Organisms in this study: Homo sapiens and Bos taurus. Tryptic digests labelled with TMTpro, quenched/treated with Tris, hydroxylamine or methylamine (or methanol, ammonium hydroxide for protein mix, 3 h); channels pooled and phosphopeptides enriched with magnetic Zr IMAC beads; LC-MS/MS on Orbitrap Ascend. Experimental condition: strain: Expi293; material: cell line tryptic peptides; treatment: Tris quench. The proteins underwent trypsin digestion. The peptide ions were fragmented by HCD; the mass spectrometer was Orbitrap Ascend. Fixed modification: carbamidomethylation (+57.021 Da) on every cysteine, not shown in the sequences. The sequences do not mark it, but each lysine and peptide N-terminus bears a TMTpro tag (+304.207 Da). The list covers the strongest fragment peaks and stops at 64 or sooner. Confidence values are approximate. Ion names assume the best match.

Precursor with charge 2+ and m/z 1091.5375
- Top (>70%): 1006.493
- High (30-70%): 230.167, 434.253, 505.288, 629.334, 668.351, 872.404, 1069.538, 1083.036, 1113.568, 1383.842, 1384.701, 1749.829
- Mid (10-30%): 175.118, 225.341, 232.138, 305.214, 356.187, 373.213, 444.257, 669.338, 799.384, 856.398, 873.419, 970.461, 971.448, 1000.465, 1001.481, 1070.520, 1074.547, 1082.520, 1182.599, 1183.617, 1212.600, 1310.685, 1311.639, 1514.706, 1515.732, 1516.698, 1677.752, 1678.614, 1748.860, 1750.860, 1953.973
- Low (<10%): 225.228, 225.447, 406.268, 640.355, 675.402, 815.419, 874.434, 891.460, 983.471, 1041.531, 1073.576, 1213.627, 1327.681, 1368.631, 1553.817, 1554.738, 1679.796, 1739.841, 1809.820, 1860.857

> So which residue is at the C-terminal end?
The residue is arginine (R).

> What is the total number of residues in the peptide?
18 residues long.

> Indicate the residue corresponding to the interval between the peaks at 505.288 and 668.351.
Gap 163.063: tyrosine (Y), residue mass 163.063.

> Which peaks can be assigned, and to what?
- y1, 175.118
- tag ion, 305.214
- y3-NH3, 356.187
- y3, 373.213
- a1, 406.268
- b1, 434.253
- y4, 444.257
- b2, 505.288
- y6, 629.334
- a3, 640.355
- b3, 668.351
- b4, 799.384
- b6, 970.461
- y10-NH3, 983.471
- y10, 1000.465
- a7, 1041.531
- b7, 1069.538
- prec-NH3^2+, 1083.036
- y11, 1113.568
- b8, 1182.599
- b9, 1310.685
- y17, 1748.860

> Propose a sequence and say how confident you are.
EAYMGNVLQGGEGQAPTR
How sure: 99%